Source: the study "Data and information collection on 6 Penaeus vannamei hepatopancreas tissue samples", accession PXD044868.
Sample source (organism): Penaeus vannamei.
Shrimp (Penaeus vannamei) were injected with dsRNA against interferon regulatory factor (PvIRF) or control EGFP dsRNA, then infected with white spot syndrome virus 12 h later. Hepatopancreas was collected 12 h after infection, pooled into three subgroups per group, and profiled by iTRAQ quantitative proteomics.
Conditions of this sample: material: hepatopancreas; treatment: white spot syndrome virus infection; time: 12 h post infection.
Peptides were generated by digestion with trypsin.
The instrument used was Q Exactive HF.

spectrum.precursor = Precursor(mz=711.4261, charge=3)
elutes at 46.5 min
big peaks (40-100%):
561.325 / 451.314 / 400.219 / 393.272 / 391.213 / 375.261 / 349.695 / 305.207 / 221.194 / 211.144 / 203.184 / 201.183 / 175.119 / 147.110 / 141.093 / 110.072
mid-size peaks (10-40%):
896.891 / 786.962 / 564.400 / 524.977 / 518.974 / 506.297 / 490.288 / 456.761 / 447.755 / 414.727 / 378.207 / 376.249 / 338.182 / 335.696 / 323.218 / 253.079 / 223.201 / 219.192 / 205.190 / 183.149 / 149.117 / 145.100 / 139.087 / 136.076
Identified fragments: 400.219 = b5^2, 110.072 = Imm-H, 561.325 = b3, 391.213 = b5-18^2, 349.695 = b4^2, 456.761 = b6^2, 376.249 = b1, 786.962 = b9^2, 447.755 = b6-18^2, 506.297 = b7^2, 490.288 = b2
Peptide call: (+304.21)-ANAHTLVEK(+304.21)PLIAF
How sure: high
Competing matches: none
Mods: an iTRAQ 8-plex tag on the N-terminus and an iTRAQ 8-plex tag on K9
Molecular formula: C85[13C]14H162N24[15N]2O25
Calculated monoisotopic mass: 2131.2615 Da
Precursor mass error: -2.3 ppm
Cleavages seen: 8 of 13
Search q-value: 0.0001
Stretches of unproven order: E8-K9, P10-F14